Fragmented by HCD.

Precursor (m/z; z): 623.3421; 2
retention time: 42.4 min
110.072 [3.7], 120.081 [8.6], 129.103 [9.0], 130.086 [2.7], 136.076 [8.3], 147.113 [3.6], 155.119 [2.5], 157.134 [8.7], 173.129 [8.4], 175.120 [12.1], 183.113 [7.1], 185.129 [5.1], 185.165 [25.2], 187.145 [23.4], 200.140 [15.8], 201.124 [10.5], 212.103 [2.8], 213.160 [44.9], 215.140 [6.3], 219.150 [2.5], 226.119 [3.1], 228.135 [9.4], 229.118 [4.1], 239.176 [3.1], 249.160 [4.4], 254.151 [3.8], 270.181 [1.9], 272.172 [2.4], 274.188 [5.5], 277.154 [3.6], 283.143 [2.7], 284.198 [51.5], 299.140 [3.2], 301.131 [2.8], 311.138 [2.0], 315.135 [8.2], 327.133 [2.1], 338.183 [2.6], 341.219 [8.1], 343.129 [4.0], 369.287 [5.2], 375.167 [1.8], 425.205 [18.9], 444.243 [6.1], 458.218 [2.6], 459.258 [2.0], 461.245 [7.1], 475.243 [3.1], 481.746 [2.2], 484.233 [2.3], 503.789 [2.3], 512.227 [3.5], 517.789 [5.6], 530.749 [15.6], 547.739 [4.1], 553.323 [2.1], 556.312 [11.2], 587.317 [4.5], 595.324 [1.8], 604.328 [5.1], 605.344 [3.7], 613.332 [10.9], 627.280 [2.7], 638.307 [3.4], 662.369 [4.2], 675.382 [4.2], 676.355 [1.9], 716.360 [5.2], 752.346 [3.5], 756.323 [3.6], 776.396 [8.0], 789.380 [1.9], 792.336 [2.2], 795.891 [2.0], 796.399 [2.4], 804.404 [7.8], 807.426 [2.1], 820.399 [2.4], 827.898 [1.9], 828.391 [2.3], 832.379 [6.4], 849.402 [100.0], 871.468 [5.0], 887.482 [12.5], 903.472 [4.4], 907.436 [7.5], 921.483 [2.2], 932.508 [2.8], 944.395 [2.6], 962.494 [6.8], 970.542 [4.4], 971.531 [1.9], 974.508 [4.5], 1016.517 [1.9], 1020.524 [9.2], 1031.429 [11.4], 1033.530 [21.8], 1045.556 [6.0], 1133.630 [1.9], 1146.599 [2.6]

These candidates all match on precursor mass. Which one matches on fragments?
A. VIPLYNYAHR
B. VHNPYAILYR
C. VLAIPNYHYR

The answer is C, VLAIPNYHYR.

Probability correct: 99%
Identified fragments: imm H at 110.072, imm Y at 136.076, LA-28 internal at 157.134, y1 at 175.120, LA internal at 185.129, a2 at 185.165, PN internal at 212.103, b2 at 213.160, b3 at 284.198, YH internal at 301.131, y2 at 338.183, PNY internal at 375.167, y6^2 at 425.205, y3-17 at 458.218, y3 at 475.243, y7^2 at 481.746, PNYH internal at 512.227, y4 at 638.307, y5 at 752.346, y6-17 at 832.379, y6 at 849.402, y7 at 962.494, y8 at 1033.530, y9 at 1146.599